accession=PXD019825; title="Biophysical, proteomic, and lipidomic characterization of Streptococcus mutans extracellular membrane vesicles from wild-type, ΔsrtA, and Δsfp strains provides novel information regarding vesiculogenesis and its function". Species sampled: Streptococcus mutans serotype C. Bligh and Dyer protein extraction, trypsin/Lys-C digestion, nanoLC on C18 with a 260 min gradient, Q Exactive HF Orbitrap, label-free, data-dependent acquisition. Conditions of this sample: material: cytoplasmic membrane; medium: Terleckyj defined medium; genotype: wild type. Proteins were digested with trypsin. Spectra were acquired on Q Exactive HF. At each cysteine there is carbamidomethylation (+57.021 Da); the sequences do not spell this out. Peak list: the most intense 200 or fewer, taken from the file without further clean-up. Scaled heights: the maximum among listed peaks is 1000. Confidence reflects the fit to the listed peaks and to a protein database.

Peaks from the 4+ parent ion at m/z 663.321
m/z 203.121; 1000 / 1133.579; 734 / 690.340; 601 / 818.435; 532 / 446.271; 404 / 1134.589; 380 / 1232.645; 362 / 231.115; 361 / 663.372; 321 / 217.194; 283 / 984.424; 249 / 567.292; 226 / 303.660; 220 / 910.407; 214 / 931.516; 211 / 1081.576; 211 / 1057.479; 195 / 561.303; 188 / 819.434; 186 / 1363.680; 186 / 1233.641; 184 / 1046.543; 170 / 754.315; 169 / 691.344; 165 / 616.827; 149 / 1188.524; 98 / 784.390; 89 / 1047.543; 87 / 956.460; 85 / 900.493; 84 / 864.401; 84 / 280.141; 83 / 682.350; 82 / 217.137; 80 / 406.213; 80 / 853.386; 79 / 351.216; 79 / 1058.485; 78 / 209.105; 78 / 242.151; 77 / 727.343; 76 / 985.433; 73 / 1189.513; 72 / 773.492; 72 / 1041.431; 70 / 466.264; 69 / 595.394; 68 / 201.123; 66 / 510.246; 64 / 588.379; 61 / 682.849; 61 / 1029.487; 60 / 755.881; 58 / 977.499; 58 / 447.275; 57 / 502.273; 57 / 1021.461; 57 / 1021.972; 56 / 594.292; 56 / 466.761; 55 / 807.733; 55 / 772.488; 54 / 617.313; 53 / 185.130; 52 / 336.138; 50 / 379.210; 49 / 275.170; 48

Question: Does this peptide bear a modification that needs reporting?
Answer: None to report.

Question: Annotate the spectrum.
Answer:
y_4: 446.271
y_5 +D: 561.303
y_6 +E: 690.340
y_7 +K: 818.435
y_8 +I: 931.516
y_8^2+: 466.264
y_9 +D: 1046.543
y_10 +S: 1133.579
y_10^2+: 567.292
y_11 +V: 1232.645
y_11^2+: 616.827
y_12 +M: 1363.680
y_12^2+: 682.350
y_13^2+ +F: 755.881
y_14^2+ +G: 784.390
b_2 +VM: 231.115
b_9: 984.424
a_2: 203.121
int. AH: 209.105
int. VAA: 242.151
int. AAH: 280.141
int. GFM: 336.138
int. VAAH: 379.210
y_4 isotope: 447.275
y_8^2+ isotope: 466.761
y_12^2+ isotope: 682.849
y_6 isotope: 691.344
y_7 isotope: 819.434
b_9 isotope: 985.433
y_9 isotope: 1047.543
y_10 isotope: 1134.589
y_11 isotope: 1233.641

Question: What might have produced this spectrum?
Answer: VMVAAHMDEVGFMVSDIKEDGTLR - 0.99

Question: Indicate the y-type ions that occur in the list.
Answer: y4, y5, y6, y7, y8, y9, y10, y11, y12, y13 and y14.

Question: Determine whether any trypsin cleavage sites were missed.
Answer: 1 missed: after K18.

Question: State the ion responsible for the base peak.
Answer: m/z 203.121 is assigned as a_2, that is, the first 2 residues (VM), charge 1+, minus CO.

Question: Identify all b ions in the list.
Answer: b2 and b9.